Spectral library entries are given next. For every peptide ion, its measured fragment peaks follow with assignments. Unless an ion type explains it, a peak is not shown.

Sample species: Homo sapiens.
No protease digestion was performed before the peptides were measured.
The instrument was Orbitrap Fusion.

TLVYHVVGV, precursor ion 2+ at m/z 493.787
86.096 [11%] "immonium L/I"
110.071 [12%] "immonium H"
118.086 [6%] "y1"
136.076 [1%] "immonium Y"
157.097 [2%] "y2-H2O"
175.108 [12%] "y2"
185.165 [3%] "int. LV-CO"
187.144 [58%] "a2"
209.140 [4%] "int. HV-CO"
213.160 [1%] "int. LV"
215.139 [26%] "b2"
237.135 [5%] "int. HV"
273.135 [2%] "int. YH-CO"
274.176 [2%] "y3"
301.130 [11%] "int. YH"
314.208 [5%] "b3"
336.203 [2%] "int. HVV"
400.198 [37%] "int. VYH"
499.267 [18%] "int. VYHV"
510.304 [4%] "y5"
513.281 [1%] "int. LVYH"
586.335 [2%] "a5"
596.319 [1%] "b5-H2O"
614.329 [6%] "b5"
673.366 [16%] "y6"
685.402 [1%] "a6"
713.397 [10%] "b6"
772.435 [61%] "y7"
812.466 [26%] "b7"
869.487 [11%] "b8"
885.518 [3%] "y8"
986.568 [100%] "precursor"
How sure: 99%

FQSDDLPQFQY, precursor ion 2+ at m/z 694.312
101.070 [4%] "immonium Q"
120.080 [32%] "immonium F"
182.080 [7%] "y1"
198.123 [4%] "int. PQ-CO"
226.118 [19%] "int. PQ"
259.108 [3%] "b2-NH3"
276.134 [22%] "b2"
292.129 [8%] "y2-H2O"
293.113 [5%] "y2-NH3"
310.139 [5%] "y2"
318.093 [5%] "int. SDD"
373.187 [9%] "int. PQF"
446.150 [4%] "int. QSDD"
457.208 [9%] "y3"
501.246 [18%] "int. PQFQ"
575.209 [5%] "b5-H2O"
593.220 [5%] "b5"
665.292 [6%] "y5-NH3"
678.310 [6%] "a6"
682.319 [100%] "y5"
688.294 [7%] "b6-H2O"
689.282 [6%] "b6-NH3"
706.304 [84%] "b6"
931.413 [23%] "b8"
1078.483 [16%] "b9"
1206.534 [24%] "b10"
How sure: 99%

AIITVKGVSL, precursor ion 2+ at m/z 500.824
84.081 [12%] "immonium K-NH3"
86.096 [73%] "immonium L/I"
132.102 [12%] "y1"
157.133 [56%] "a2"
185.129 [33%] "b2"
187.144 [3%] "int. IT-CO"
197.129 [4%] "int. IT-H2O"
201.124 [8%] "y2-H2O"
215.139 [6%] "int. IT"
219.135 [16%] "y2"
298.213 [9%] "b3"
357.214 [3%] "y4-H2O"
386.241 [3%] "int. TVKG"
480.319 [4%] "b5-H2O"
485.310 [7%] "y5-H2O"
491.817 [6%] "precursor-H2O(2+)"
503.320 [17%] "y5"
602.388 [15%] "y6"
685.425 [6%] "y7-H2O"
703.436 [49%] "y7"
782.515 [15%] "b8"
816.520 [100%] "y8"
How sure: 99%

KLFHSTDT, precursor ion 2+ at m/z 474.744
84.080 [12%] "immonium K-NH3"
86.096 [2%] "immonium L/I"
110.071 [6%] "immonium H"
120.065 [3%] "y1"
217.081 [2%] "y2-H2O"
235.092 [1%] "y2"
406.702 [1%] "b7-NH3(2+)"
526.312 [2%] "b4"
560.231 [1%] "y5"
613.345 [1%] "b5"
707.299 [1%] "y6"
820.382 [1%] "y7"
829.420 [7%] "b7"
948.477 [100%] "precursor"
How sure: 99%

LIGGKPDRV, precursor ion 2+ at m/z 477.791
86.096 [15%] "immonium L/I"
199.180 [7%] "a2"
274.187 [2%] "y2"
469.242 [1%] "y4-NH3"
486.267 [8%] "y4"
671.384 [1%] "y6"
728.405 [24%] "y7"
841.489 [6%] "y8"
954.572 [100%] "precursor"
How sure: 99%

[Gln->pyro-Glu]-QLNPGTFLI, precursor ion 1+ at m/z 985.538
155.081 [11%] "int. PG"
212.103 [3%] "int. NP"
225.123 [4%] "b2"
228.134 [2%] "int. LN"
238.118 [40%] "int. PGT-H2O"
256.129 [22%] "int. PGT"
339.166 [17%] "b3"
403.196 [5%] "int. PGTF"
476.213 [8%] "b5-NH3"
493.240 [6%] "b5"
516.281 [19%] "int. PGTFL"
576.277 [35%] "b6-H2O"
594.289 [25%] "b6"
629.366 [7%] "y6-H2O"
647.376 [100%] "y6"
723.346 [76%] "b7-H2O"
741.356 [28%] "b7"
761.422 [8%] "y7"
836.430 [10%] "b8-H2O"
854.440 [82%] "b8"
967.522 [25%] "precursor-H2O"
968.501 [6%] "precursor-NH3"
How sure: 99%